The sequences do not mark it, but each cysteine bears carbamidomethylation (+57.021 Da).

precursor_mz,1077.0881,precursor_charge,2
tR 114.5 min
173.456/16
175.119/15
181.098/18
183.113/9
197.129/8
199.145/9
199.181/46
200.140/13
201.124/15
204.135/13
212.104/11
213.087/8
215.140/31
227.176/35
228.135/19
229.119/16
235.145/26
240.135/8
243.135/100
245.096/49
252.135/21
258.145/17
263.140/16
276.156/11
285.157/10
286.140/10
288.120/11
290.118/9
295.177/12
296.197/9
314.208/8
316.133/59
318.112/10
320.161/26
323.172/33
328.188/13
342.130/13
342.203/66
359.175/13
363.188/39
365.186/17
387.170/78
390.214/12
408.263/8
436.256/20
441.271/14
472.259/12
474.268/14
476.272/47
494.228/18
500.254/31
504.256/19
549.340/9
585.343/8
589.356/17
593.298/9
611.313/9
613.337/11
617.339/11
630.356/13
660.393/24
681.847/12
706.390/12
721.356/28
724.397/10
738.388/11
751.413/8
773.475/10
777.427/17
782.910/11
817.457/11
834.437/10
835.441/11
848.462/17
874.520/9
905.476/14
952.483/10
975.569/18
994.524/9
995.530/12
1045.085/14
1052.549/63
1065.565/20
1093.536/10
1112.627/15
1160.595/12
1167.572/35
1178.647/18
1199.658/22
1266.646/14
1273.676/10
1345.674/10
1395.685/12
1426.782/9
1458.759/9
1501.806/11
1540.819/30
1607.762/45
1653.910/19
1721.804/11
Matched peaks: y2 (276.156) | y3 (363.188) | y4 (476.272) | y5 (589.356) | y6 (660.393) | y7 (773.475) | y8 (874.520) | y9 (975.569) | y10 (1112.627) | y11 (1199.658) | y13 (1426.782) | y14 (1540.819) | y15 (1653.910) | b2 (245.096) | b3 (316.133) | b4 (387.170) | b5 (500.254) | b6 (613.337) | b15^2 (782.910) | y2-18 (258.145) | b2-64 (181.098) | b3-64 (252.135) | b4-64 (323.172) | b5-64 (436.256) | b6-64 (549.340) | b8-64 (777.427) | b11-18 (1160.595) | b13-18^2 (681.847) | b14-18^2 (738.388) | b19-17^2 (995.530) | a4 (359.175) | a5 (472.259) | a6 (585.343) | parent-64^2 (1045.085) | int(M(ox)AA) (290.118) | int(ILS-18) (296.197) | int(ILS) (314.208)
Proposed peptide: PM(ox)AAILNNLSHTTIAILSEK
Estimated probability: 0.99
Modifications: oxidation on M2 | Monoisotopic mass: 2152.1562 Da | Precursor error: +2.5 ppm | Share of listed intensity explained: 40% | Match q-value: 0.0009 | Organism: Fusobacterium nucleatum

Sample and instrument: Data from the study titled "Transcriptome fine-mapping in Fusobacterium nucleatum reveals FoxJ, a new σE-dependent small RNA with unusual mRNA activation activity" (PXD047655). The sample was sourced from Fusobacterium nucleatum subsp. nucleatum ATCC 23726. Sample details: strain: ATCC 23726; material: cells; genome: NZ_CP028109.1. Proteins were subjected to digestion with trypsin. The fragmentation method was HCD, and the measurements were made on Orbitrap Fusion.